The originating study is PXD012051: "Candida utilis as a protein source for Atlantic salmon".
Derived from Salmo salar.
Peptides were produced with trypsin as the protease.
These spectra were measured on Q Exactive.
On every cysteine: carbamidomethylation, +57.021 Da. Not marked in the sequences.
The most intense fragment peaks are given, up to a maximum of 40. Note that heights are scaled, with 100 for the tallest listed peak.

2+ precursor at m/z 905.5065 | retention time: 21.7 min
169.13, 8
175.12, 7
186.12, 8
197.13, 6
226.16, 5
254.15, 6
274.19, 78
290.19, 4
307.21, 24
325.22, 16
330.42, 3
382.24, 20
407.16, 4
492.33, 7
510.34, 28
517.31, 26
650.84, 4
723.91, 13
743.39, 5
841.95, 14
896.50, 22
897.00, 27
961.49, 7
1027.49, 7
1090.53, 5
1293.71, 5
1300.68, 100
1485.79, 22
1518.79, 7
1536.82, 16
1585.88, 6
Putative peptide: KPVGKPIEVTEDKDVR
Posterior probability: 99%
Mods: none; Molecular formula: C79H136N22O26; Calculated mass: 1808.9996 Da; Mass error: -0.6 ppm; Bond coverage: 9 of 15
Peak annotations: 169.13 = PV-CO internal, 175.12 = y1, 186.12 = GK internal, 197.13 = PV internal, 226.16 = b2, 254.15 = PVG internal, 274.19 = y2, 307.21 = b3-H2O, 325.22 = b3, 382.24 = b4, 492.33 = b5-H2O, 510.34 = b5, 517.31 = y4, 650.84 = y11++, 743.39 = y13++, 896.50 = p-H2O++, 897.00 = p-NH3++, 961.49 = y8, 1090.53 = y9, 1293.71 = b12, 1300.68 = y11, 1485.79 = y13, 1518.79 = b14-H2O, 1536.82 = b14